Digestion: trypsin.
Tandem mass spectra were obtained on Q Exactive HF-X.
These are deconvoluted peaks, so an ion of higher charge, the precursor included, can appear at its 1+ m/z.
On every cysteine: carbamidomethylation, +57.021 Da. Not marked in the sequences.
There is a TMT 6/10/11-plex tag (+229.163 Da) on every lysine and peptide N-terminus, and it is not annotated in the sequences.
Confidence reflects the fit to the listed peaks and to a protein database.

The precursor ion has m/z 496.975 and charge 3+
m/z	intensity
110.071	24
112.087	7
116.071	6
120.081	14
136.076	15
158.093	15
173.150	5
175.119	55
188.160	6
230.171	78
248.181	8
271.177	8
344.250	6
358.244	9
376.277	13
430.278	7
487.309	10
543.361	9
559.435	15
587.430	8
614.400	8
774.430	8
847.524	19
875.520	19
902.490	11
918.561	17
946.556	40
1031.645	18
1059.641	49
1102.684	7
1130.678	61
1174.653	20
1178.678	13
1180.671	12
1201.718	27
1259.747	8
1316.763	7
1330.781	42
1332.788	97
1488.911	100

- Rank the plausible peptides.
  KQCALAALR
Confidence: 0.99
Competing matches: nothing close

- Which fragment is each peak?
  175.119 is y1, 430.278 is y4, 543.361 is y5, 614.400 is y6, 774.430 is y7, 902.490 is y8, 587.430 is b1, 358.244 is b2++, 875.520 is b3, 946.556 is b4, 1059.641 is b5, 1130.678 is b6, 1201.718 is b7, 158.093 is y1-NH3, 271.177 is y2-NH3, 559.435 is a1, 847.524 is a3, 918.561 is a4, 1031.645 is a5, 1102.684 is a6, 1488.911 is p, 112.087 is immonium R-NH3, 230.171 is tag ion

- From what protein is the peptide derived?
  6-phosphofructo-2-kinase/fructose-2,6-bisphosphatase 3 (PFKFB3, Q16875), residues 100 to 108; it is shared, with other genes numbering 1.

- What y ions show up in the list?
  y1, y4, y5, y6, y7 and y8.

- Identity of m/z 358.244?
  It is b2++ at m/z 358.244: the first 2 residues (KQ), charge 2+.

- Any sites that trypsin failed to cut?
  1 found, after K1.